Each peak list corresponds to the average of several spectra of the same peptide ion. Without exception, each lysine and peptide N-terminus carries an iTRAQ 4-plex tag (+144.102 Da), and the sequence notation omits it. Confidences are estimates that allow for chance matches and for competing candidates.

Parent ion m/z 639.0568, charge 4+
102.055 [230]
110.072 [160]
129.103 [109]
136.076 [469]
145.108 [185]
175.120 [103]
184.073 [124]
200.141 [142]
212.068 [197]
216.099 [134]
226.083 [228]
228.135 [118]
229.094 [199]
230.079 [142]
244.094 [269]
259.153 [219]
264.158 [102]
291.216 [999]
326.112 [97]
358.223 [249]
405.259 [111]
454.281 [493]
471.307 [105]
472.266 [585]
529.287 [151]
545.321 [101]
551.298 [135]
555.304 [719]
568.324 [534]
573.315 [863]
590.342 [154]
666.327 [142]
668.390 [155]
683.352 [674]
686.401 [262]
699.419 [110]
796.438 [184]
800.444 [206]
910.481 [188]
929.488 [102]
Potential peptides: {"NVNTLNEENNNNENIDNYK": "firm"}
Matched intensity: 85%
Backbone bonds with an ion: 13 of 18
Order taken from the database: E8-E13
Labelled peaks: Imm-E (102.06); Imm-Y (136.08); whole tag (145.11); internal-LN-CO (200.14); internal-NT (216.10); internal-NE-H2O (226.08); internal-LN (228.14); internal-NN (229.09); internal-DN (230.08); internal-NE (244.09); b1 (259.15); y1 (291.22); b2 (358.22); y2 (454.28); b3 (472.27); a4 (545.32); y3-NH3 (551.30); b4-H2O (555.30); y3 (568.32); b4 (573.32); y4-NH3 (666.33); b5-H2O (668.39); y4 (683.35); b5 (686.40); y5 (796.44); b6 (800.44); y6 (910.48); b7 (929.49)

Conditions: Taxonomy: Plasmodium falciparum. The peptide ions were fragmented by HCD.